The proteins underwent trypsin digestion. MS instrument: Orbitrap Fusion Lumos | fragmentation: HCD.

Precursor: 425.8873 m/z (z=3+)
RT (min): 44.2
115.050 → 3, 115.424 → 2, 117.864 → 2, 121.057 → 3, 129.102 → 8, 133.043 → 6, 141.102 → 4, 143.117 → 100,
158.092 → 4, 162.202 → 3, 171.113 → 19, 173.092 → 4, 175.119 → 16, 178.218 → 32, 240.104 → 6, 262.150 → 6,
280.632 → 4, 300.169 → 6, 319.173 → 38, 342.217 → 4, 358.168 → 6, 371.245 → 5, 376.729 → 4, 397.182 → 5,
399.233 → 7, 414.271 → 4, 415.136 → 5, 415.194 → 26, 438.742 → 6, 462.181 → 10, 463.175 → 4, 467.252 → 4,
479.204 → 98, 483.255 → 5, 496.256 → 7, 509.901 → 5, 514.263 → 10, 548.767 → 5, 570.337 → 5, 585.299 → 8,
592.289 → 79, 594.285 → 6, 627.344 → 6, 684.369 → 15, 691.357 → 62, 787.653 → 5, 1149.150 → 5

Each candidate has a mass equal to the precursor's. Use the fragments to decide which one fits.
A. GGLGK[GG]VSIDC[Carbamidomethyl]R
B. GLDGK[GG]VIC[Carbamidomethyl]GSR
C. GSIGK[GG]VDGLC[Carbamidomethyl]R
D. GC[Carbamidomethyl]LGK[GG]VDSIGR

GLDGK[GG]VIC[Carbamidomethyl]GSR, labeled B. For the b and y ions, the match counts are 3 for A, 12 for B, 1 for C and 1 for D.

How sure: high
Annotation:
133.043: immonium C(cam)
143.117: a2
158.092: y1-NH3
171.113: b2
175.119: y1
240.104: y4++
262.150: y2
300.169: internal-GK[GG]
319.173: y3
342.217: internal-K[GG]V
399.233: b7++
415.194: internal-DGK[GG]
462.181: y4-NH3
467.252: y7++
479.204: y4
514.263: internal-DGK[GG]V
585.299: b5
592.289: y5
684.369: b6
691.357: y6